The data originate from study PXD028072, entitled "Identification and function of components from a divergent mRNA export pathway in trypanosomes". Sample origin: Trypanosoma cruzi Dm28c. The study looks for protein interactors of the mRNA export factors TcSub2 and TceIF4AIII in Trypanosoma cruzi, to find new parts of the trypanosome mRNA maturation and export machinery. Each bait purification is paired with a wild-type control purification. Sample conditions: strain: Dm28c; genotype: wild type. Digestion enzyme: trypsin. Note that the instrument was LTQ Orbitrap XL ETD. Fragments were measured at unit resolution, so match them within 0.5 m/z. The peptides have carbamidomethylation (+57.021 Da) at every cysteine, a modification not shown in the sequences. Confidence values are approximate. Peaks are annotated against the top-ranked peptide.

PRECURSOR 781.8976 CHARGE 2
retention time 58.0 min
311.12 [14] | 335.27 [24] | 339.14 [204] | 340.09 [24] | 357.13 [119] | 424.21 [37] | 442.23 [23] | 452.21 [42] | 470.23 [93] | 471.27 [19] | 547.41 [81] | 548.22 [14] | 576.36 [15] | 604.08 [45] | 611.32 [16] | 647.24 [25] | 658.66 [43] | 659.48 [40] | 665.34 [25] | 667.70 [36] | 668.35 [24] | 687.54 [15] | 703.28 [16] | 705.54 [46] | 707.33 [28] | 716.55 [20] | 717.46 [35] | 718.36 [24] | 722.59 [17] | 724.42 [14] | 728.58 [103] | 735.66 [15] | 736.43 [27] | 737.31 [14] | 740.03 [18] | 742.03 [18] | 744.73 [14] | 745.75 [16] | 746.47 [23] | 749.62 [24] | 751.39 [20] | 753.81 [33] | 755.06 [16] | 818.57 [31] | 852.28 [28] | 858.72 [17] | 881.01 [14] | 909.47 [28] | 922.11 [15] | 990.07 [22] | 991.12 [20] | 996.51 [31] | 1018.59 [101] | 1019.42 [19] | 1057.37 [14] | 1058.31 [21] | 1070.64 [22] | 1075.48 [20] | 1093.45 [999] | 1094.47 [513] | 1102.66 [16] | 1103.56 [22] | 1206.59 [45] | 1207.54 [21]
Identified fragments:
m/z 335.27: y3 +GMK
m/z 909.47: y8
m/z 996.51: y9 +S
m/z 1093.45: y10 +P
m/z 547.41: y10^2
m/z 1206.59: y11 +I
m/z 717.46: y13^2 +VQ
m/z 357.13: b3 +EVQ
m/z 470.23: b4 +I
m/z 339.14: b3-18
m/z 452.21: b4-18
m/z 442.23: a4
m/z 471.27: b4 13C
m/z 1094.47: y10 13C
m/z 1207.54: y11 13C
Best candidate: EVQIPSGFEQLGMK [high, 99%]
PTMs: none
Precursor mass error: -0.2 ppm
Matched intensity: 64%
Bond coverage: 6 of 13
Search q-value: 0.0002
Protein match: Alcohol dehydrogenase 4 (TCDM_02375, V5BRQ8)